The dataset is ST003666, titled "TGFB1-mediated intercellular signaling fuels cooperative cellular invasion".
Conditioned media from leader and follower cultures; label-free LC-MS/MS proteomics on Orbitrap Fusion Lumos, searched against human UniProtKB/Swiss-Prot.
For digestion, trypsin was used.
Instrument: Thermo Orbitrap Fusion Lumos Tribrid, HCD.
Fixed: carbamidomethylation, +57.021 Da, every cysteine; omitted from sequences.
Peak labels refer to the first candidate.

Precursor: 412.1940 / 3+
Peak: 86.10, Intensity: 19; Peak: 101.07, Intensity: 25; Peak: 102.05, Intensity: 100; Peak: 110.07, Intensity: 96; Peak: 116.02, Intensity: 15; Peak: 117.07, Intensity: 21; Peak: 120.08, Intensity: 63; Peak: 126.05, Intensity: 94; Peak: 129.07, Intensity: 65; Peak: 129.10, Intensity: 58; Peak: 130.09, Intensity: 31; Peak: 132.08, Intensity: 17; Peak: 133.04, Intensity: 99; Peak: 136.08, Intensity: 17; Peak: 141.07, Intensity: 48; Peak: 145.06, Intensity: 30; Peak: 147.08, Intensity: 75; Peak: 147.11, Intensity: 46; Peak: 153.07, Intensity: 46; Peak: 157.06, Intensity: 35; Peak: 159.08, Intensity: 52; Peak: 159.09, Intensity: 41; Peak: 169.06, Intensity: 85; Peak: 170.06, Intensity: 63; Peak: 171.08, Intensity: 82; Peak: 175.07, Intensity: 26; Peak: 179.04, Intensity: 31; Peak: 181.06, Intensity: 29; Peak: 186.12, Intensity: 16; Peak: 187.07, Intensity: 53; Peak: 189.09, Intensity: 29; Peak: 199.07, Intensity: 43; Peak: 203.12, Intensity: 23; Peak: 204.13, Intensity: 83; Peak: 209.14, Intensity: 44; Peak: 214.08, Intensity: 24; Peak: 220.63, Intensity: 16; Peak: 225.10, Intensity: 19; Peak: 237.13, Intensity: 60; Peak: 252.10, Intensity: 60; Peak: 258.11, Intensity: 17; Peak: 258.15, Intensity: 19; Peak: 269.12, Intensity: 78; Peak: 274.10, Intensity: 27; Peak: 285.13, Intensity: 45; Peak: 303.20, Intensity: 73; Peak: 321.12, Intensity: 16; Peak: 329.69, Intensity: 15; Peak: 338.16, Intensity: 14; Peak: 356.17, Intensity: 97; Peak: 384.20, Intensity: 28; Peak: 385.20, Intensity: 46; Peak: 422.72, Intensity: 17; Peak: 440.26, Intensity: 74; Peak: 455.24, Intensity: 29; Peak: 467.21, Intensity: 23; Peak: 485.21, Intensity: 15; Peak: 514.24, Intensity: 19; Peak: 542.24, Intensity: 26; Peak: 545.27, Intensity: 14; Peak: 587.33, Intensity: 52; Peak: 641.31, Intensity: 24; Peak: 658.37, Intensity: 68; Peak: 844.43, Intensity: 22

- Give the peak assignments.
  102.05 -> a1, 356.17 -> internal AFH, 110.07 -> imm. H, 204.13 -> y2, 440.26 -> y4, 303.20 -> y3, 658.37 -> y6, 120.08 -> imm. F, 129.10 -> y1-H2O, 587.33 -> y5, 385.20 -> y7-H2O++, 147.11 -> y1, 199.07 -> b2-H2O, 130.09 -> y1-NH3, 455.24 -> internal AFHV, 189.09 -> a2, 384.20 -> internal FHV, 274.10 -> internal SGE, 844.43 -> y8, 258.11 -> internal GEA, 422.72 -> y8++, 186.12 -> y2-H2O, 220.63 -> y4++, 485.21 -> internal EAFH, 329.69 -> y6++

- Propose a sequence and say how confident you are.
  ESSSGEAFHVGK
ID confidence: 99%

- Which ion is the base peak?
  m/z 102.05 = a1; the first residue (E), charge 1+, minus CO.

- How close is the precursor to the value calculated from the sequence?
  Using the theoretical m/z of 412.1948, one obtains an error of -1.9 ppm.